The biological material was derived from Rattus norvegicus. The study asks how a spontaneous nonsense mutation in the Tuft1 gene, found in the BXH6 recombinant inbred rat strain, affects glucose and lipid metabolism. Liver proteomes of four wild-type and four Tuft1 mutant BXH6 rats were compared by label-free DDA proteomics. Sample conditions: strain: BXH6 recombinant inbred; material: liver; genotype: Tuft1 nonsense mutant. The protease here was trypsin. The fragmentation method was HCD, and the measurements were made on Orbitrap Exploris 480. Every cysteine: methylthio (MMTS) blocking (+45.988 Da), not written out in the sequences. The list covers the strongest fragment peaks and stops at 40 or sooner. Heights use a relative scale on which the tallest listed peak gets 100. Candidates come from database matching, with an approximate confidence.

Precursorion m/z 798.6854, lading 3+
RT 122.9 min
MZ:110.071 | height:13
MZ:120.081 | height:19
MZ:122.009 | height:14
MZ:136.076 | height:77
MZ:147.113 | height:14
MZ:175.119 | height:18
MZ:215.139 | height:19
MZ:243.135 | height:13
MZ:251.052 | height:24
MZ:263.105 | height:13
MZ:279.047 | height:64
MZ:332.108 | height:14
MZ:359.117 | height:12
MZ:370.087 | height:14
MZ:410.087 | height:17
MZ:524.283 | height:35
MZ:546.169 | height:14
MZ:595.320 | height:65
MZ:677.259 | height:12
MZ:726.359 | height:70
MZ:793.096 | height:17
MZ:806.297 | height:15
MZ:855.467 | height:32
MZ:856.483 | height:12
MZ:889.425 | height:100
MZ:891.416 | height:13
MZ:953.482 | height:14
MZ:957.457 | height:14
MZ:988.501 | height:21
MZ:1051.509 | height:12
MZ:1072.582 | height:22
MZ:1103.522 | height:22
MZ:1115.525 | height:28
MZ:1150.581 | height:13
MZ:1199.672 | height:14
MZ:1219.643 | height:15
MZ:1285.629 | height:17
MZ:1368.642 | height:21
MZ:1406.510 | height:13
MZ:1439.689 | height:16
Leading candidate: ELCDGLELENEDVYMATTFR (very high, 99%)
Mods: only the fixed ones | Mass error: +4.9 ppm | Intensity explained: 53% | Backbone bonds with an ion: 10 of 19 | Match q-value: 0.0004 | Protein: Cytosolic 10-formyltetrahydrofolate dehydrogenase (Aldh1l1, P28037) | Position in protein: 366-385
Assignments: 889.425 -> y7 | 136.076 -> immonium Y | 726.359 -> y6 | 595.320 -> y5 | 524.283 -> y4 | 1103.522 -> y9 | 988.501 -> y8 | 215.139 -> a2 | 120.081 -> immonium F | 175.119 -> y1 | 806.297 -> b7 | 546.169 -> b5-H2O | 243.135 -> b2 | 677.259 -> b6 | 359.117 -> internal NED
Further peaks fit a co-eluting peptide: CEMASTGEVACFGEGIHTAFLK, 3+, precursor 798.35. Ions: 147.113 -> y1 | 279.047 -> b2 | 410.087 -> b3 | 1072.582 -> y10 | 1219.643 -> y11 | 1368.642 -> y12 | 1439.689 -> y13